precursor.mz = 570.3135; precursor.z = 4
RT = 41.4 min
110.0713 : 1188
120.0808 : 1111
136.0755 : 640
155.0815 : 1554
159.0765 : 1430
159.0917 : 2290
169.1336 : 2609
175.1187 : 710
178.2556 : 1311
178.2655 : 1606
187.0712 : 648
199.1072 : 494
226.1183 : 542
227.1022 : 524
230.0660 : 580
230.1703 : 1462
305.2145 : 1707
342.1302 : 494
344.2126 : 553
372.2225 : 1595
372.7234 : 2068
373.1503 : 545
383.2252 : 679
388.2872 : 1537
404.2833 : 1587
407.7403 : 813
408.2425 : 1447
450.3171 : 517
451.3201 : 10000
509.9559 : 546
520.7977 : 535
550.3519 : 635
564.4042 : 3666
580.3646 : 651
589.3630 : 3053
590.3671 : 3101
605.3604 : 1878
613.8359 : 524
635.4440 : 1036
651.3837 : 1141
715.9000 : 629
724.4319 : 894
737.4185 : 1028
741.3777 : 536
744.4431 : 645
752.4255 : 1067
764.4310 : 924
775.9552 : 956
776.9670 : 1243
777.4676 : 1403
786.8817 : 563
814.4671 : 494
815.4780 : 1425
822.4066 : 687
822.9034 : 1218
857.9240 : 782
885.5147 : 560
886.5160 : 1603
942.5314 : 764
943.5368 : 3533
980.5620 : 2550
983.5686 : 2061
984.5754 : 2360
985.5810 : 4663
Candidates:
- DAWLNHK(tmtpro)NEC(cam)AAIK(tmtpro) [medium, 80%]
Neutral mass: 2277.225 Da
Assigned peaks: imm H 110.0713 | a2 159.0765 | imm W 159.0917 | b2 187.0712 | cleaved tag 305.2145 | b3 373.1503 | y1 451.3201 | y2 564.4042 | y3 635.4440 | b10 2+ 786.8817 | b11 2+ 822.4066 | b11 2+ M+1 822.9034 | b12 2+ 857.9240

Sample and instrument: The specimen is from Mus musculus. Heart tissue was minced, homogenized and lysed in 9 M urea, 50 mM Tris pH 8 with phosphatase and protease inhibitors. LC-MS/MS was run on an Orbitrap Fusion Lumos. Sample details: material: heart. Proteins were subjected to digestion with trypsin. The measurements used Orbitrap Fusion Lumos as the mass spectrometer and HCD for fragmentation.